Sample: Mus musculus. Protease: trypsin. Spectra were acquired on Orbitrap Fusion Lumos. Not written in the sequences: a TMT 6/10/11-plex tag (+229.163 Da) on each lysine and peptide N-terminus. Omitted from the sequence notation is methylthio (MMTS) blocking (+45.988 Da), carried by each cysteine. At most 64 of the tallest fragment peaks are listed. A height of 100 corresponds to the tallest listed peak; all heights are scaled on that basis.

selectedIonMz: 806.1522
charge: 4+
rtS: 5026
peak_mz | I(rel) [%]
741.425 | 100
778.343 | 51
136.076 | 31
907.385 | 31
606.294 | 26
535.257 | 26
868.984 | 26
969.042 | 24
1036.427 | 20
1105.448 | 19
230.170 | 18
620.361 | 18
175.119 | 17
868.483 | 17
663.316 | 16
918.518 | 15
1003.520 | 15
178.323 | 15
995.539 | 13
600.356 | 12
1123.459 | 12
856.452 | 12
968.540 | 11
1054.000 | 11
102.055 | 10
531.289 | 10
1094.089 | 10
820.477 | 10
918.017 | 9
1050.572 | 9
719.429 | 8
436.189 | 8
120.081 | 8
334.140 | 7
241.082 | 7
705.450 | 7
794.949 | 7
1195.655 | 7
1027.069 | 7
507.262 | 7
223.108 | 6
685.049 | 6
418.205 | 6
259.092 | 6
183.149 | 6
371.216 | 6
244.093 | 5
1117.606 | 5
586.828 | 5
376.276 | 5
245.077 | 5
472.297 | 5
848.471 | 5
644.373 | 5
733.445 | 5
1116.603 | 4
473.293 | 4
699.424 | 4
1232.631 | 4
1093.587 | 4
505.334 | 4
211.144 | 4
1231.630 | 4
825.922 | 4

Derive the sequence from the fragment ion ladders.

The precursor, m/z 806.1522 with charge state 4+, has neutral mass 3220.580 Da.

Reading from the C-terminal end, the y series starts at water plus a proton (19.018):
y1 175.119: +156.101 = R
y3 418.205: +243.086 = a gap consistent with D + Q, or E + N, or G + W
y4 531.289: +113.084 = L/I
y5 644.373: +113.084 = L/I
y6 741.425: +97.052 = P
y7 856.452: +115.027 = D
y8 1003.520: +147.068 = F
y9 1116.603: +113.083 = L/I
y10 1231.630: +115.027 = D
Delta (MH+ - last y): 1989.96 = a stretch that the mass alone does not identify

We read the b series from the N-terminus, starting from a proton (1.007):
b2 436.189: +435.182 = a gap consistent with C(+45.99) + G, after taking off the terminal +229.16
b3 535.257: +99.068 = V
b4 606.294: +71.037 = A
b5 663.316: +57.022 = G
b6 778.343: +115.027 = D
b7 907.385: +129.042 = E
b8 1036.427: +129.042 = E
b9 1123.459: +87.032 = S

From b 1123.459, y 1231.630 and the neutral mass: 867.51 = a stretch that the mass alone does not identify

Partial sequence: {435.182}VAGDEES{867.51}DLFDPLL{243.086}R. Mass does not tell L from I, so L stands for either.

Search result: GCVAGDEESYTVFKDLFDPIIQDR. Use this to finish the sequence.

435.182: (+229.16)-GC(+45.99), 435.181 by calculation
867.51: YTVFK(+229.16), 867.506 by calculation
243.086: QD, 243.086 by calculation
Total: 3220.583 Da calculated, 3220.580 Da from the precursor.

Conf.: almost certain
Peak assignments: 175.119 y1 | 418.205 y3 | 531.289 y4 | 644.373 y5 | 741.425 y6 | 371.216 y6(2+) | 856.452 y7 | 1003.520 y8 | 1116.603 y9 | 1231.630 y10 | 794.949 y11(2+) | 868.483 y12(2+) | 918.017 y13(2+) | 968.540 y14(2+) | 1093.587 y16(2+) | 436.189 b2 | 535.257 b3 | 606.294 b4 | 663.316 b5 | 778.343 b6 | 907.385 b7 | 1036.427 b8 | 1123.459 b9 | 1105.448 b9-18 | 507.262 a3 | 183.149 int PI-28 | 211.144 int PI | 241.082 int EE-18 | 244.093 int QD | 245.077 int DE | 259.092 int EE | 473.293 int KD | 505.334 int FK | 620.361 int FKD | 705.450 int TVFK | 719.429 int VFKD | 733.445 int FKDL | 102.055 immonium E | 120.081 immonium F | 136.076 immonium Y | 230.170 whole tag | 868.984 y12(2+) M+1 | 918.518 y13(2+) M+1 | 969.042 y14(2+) M+1 | 1094.089 y16(2+) M+1 | 1117.606 y9 M+1 | 1232.631 y10 M+1